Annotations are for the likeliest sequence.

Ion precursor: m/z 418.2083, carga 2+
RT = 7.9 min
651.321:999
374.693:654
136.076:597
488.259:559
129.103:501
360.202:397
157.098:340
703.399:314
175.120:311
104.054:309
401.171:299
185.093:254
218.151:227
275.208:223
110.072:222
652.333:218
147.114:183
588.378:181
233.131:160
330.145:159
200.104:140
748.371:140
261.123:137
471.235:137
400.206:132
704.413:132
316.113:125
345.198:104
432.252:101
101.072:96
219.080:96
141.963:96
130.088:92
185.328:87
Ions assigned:
y1 +R 175.120
y3 +GQ 360.202
y4 +Q 488.259
y5 +Y 651.321
y6^2 +P 374.693
b2 +SP 185.093
y4-17 471.235
b3-18 330.145
a2 157.098
internal-PY-28 233.131
internal-PY 261.123
imm. Q 101.072
imm. Y 136.076
Best hit: SPYQGQR
Match confidence: firm
Monoisotopic mass: 834.3984 Da
Precursor mass error: +4.3 ppm
Cleavages seen: 5 of 6
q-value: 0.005
Protein: DNA polymerase III subunit delta' (SAMN02745219_02107, A0A1M6HUX1)
Observed mass: 834.402 Da
Residues the ladder does not order: G5-Q6

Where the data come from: Taxonomy: Desulfofundulus sp. TPOSR. Digestion: trypsin. Which instrument and fragmentation? Orbitrap Exploris 480 and HCD.